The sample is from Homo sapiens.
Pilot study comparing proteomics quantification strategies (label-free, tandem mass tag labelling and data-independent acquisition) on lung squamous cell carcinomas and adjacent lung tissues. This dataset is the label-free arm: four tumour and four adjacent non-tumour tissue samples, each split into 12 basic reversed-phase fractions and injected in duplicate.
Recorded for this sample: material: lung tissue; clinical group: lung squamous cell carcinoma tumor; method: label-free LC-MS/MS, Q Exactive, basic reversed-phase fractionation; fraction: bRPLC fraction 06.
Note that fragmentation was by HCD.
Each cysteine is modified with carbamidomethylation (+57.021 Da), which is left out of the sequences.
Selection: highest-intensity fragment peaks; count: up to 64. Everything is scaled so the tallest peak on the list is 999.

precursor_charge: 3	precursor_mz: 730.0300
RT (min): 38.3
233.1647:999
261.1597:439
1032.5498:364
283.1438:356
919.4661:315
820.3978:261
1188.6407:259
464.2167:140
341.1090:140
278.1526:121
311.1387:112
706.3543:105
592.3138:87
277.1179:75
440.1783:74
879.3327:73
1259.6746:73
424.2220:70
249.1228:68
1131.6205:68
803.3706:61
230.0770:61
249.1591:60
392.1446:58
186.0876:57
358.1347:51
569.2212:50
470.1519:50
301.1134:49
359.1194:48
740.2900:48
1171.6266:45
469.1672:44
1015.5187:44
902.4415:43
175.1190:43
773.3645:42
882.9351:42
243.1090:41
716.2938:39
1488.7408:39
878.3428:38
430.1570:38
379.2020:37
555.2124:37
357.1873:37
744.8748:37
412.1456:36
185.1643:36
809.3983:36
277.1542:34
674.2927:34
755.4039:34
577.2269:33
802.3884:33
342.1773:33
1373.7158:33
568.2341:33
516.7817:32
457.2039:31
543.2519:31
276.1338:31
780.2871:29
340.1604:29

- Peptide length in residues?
  It has 19 residues.

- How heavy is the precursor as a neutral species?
  The neutral mass is 2187.068 Da, from (m/z − 1.00728) × 3.

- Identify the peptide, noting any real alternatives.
  FLYFEDNAGVIVNNKGEMK 0.99

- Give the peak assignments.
  - 186.0876: internal-NA
- 230.0770: internal-DN
- 233.1647: a2
- 243.1090: internal-NAG
- 249.1228: internal-FE-28
- 249.1591: internal-LY-28
- 261.1597: b2
- 277.1179: internal-FE
- 277.1542: internal-LY
- 278.1526: y2
- 283.1438: internal-YF-28
- 301.1134: internal-DNA
- 311.1387: internal-YF
- 341.1090: internal-EDN-18
- 342.1773: internal-NAGV
- 357.1873: internal-NNK
- 358.1347: internal-DNAG
- 359.1194: internal-EDN
- 392.1446: internal-FED
- 424.2220: b3
- 430.1570: internal-EDNA
- 440.1783: internal-YFE
- 464.2167: y4
- 516.7817: y9^2
- 555.2124: internal-YFED
- 592.3138: y5
- 706.3543: y6
- 744.8748: y14^2
- 802.3884: y7-18
- 803.3706: y7-17
- 809.3983: y15^2
- 820.3978: y7
- 882.9351: y16^2
- 902.4415: y8-17
- 919.4661: y8
- 1015.5187: y9-17
- 1032.5498: y9
- 1131.6205: y10
- 1188.6407: y11
- 1259.6746: y12
- 1373.7158: y13
- 1488.7408: y14

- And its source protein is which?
  Large ribosomal subunit protein uL14 (RPL23, P62829), residues 95 to 113.